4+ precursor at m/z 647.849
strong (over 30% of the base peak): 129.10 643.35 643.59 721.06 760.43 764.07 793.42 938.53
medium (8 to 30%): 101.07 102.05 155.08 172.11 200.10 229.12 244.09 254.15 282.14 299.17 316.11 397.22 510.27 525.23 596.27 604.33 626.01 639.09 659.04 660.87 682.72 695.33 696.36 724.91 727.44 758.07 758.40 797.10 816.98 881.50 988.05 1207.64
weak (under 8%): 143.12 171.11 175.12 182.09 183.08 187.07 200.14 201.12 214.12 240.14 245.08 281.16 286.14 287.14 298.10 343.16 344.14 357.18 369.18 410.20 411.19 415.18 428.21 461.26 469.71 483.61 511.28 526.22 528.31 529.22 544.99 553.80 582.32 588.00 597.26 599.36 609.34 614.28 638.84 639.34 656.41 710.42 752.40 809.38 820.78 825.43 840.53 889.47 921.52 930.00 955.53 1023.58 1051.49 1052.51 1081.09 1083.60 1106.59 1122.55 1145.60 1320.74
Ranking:
#1 QAVEDAVNEIAKITGQKPSVTYAR (99%)
Chemical formula: C112H186N32O38
Calculated mass: 2587.3606 Da
Explained intensity: 82%
Bond coverage: 20 of 23
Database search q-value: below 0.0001
Protein match: Large ribosomal subunit protein uL5 (rplE, B2UQM3)
Taxon: Akkermansia muciniphila
Order taken from the database: G15-Q16, T21-A23
Peak annotations:
175.12	y(1)
510.27	y(4)
609.34	y(5)
696.36	y(6)
793.42	y(7)
397.22	y(7) 2+
921.52	y(8)
461.26	y(8) 2+
1106.59	y(10)
553.80	y(10) 2+
1207.64	y(11)
604.33	y(11) 2+
660.87	y(12) 2+
724.91	y(13) 2+
483.61	y(13) 3+
760.43	y(14) 2+
816.98	y(15) 2+
544.99	y(15) 3+
881.50	y(16) 2+
588.00	y(16) 3+
938.53	y(17) 2+
626.01	y(17) 3+
988.05	y(18) 2+
659.04	y(18) 3+
1023.58	y(19) 2+
682.72	y(19) 3+
1081.09	y(20) 2+
721.06	y(20) 3+
1145.60	y(21) 2+
764.07	y(21) 3+
797.10	y(22) 3+
820.78	y(23) 3+
200.10	b(2)
299.17	b(3)
428.21	b(4)
614.28	b(6)
930.00	y(17)-NH3 2+
182.09	b(2)-H2O
183.08	b(2)-NH3
281.16	b(3)-H2O
282.14	b(3)-NH3
410.20	b(4)-H2O
411.19	b(4)-NH3
525.23	b(5)-H2O
526.22	b(5)-NH3
596.27	b(6)-H2O
695.33	b(7)-H2O
809.38	b(8)-H2O
1122.55	b(11)-H2O
825.43	b(16)-H2O 2+
889.47	b(17)-H2O 2+
101.07	a(1)
172.11	a(2)
643.35	precursor-H2O 4+
643.59	precursor-NH3 4+
143.12	int(AV-CO)
171.11	int(AV)
187.07	int(DA)
200.14	int(AK)
201.12	int(VT)
214.12	int(VN)
229.12	int(VE)
244.09	int(NE)
245.08	int(ED)
286.14	int(DAV)
287.14	int(TGQ)
298.10	int(EDA-H2O)
316.11	int(EDA)
343.16	int(VNE)
344.14	int(VED)
357.18	int(NEI)
102.05	Imm-E

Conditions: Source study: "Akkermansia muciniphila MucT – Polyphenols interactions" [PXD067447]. This sample is of Akkermansia muciniphila ATCC BAA-835 origin. Sample conditions: strain: MucT (ATCC BAA-835); material: cells; medium: basal medium; treatment: vehicle control; time: 12 h. The peptides result from digestion with trypsin. Precursors were fragmented using HCD; instrument: Orbitrap Exploris 480.